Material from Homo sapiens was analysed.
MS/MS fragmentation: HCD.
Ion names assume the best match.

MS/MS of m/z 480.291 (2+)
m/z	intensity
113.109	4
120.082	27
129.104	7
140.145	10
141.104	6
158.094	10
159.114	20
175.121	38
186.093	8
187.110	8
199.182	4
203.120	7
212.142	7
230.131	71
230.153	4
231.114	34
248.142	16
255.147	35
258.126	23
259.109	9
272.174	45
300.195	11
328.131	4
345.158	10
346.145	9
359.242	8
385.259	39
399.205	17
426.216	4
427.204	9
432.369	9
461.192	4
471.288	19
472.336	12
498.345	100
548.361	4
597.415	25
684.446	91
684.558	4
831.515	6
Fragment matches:
175.121 y1
272.174 y2
385.259 y3
498.345 y4
597.415 y5
684.446 y6
831.515 y7
158.094 y1-17
255.147 y2-17
258.126 b2-18
259.109 b2-17
345.158 b3-18
346.145 b3-17
248.142 a2
471.288 parent-18^2+
159.114 internal-SV-28
187.110 internal-SV
300.195 internal-SVL
120.082 immonium F
Peptide: QFSVLLPR [99%]
PTMs: none | Backbone bonds with an ion: 7 of 7 | Precursor neutral mass: 958.567 Da